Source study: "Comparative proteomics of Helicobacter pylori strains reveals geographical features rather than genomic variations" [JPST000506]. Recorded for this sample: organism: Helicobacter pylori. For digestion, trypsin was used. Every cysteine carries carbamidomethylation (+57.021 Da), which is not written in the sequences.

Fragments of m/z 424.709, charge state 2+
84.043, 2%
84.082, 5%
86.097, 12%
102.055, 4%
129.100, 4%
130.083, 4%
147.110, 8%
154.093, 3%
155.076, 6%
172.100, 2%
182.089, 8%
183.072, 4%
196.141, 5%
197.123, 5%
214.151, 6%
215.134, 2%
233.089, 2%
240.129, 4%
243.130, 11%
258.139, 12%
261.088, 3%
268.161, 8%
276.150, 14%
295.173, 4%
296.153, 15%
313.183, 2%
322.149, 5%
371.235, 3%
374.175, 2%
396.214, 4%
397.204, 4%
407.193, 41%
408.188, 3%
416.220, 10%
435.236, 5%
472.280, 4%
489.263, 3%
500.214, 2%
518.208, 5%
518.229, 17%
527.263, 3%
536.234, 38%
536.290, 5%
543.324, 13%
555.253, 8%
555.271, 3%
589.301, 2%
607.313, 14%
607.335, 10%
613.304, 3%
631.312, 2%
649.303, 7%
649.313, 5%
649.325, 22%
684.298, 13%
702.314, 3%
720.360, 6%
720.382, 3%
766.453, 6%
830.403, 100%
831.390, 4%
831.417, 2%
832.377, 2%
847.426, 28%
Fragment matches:
y(1) +K	147.11
y(2) +E	276.15
y(3) +M	407.19
y(4) +E	536.23
y(5) +L	649.33
y(6) +A	720.36
b(3) +QAL	313.18
b(6) +EME	702.31
y(1)-18	129.10
y(1)-17	130.08
y(2)-18	258.14
y(4)-18	518.23
y(5)-18	631.31
b(2)-18	182.09
b(2)-17	183.07
b(3)-18	295.17
b(3)-17	296.15
b(5)-18	555.25
b(6)-18	684.30
E-18 immonium	84.04
L/I immonium	86.10
E immonium	102.06
Hits:
  QALEMEK (prob. 99%)
Chemical formula: C35H61N9O13S
Theoretical neutral mass: 847.4110 Da
Explained intensity: 43%
From protein: Chaperone protein ClpB (clpB, P71404)
Species: Helicobacter pylori
Order taken from the database: none